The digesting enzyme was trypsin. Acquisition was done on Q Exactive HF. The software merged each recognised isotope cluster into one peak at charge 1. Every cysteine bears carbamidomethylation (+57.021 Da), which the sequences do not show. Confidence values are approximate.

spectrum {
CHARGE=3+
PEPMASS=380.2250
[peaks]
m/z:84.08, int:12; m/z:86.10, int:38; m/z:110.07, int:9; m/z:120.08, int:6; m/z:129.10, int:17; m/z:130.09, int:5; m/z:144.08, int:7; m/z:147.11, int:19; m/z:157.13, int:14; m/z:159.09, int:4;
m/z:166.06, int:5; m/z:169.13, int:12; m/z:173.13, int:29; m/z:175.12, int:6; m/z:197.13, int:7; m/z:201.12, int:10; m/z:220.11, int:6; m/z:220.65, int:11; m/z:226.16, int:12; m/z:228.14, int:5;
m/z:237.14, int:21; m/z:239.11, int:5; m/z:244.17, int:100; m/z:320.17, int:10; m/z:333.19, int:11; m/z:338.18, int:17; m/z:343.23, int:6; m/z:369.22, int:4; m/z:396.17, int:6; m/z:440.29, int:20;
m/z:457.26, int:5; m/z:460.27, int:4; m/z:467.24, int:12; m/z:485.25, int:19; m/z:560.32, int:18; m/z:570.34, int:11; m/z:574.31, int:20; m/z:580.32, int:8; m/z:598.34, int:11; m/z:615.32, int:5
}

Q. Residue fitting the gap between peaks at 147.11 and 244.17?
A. Spacing 97.06 -> proline (P), residue mass 97.05.

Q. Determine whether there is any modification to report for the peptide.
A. Negative.

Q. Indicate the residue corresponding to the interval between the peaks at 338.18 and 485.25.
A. Subtraction gives 147.07, which matches the residue mass of phenylalanine (F) (147.07).

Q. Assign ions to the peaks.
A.
147.11	y1
244.17	y2
343.23	y3
440.29	y4
220.65	y4^2
237.14	b2
338.18	b3
485.25	b4
598.34	b5
129.10	y1-H2O
130.09	y1-NH3
226.16	y2-H2O
320.17	b3-H2O
467.24	b4-H2O
580.32	b5-H2O
457.26	a4
570.34	a5
169.13	internal PV-CO
197.13	internal PV
239.11	internal HT
84.08	immonium K-NH3
86.10	immonium L/I
110.07	immonium H
120.08	immonium F

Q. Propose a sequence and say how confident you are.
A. VHTFLTPVPK (prob. 0.99)

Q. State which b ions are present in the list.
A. b2, b3, b4 and b5.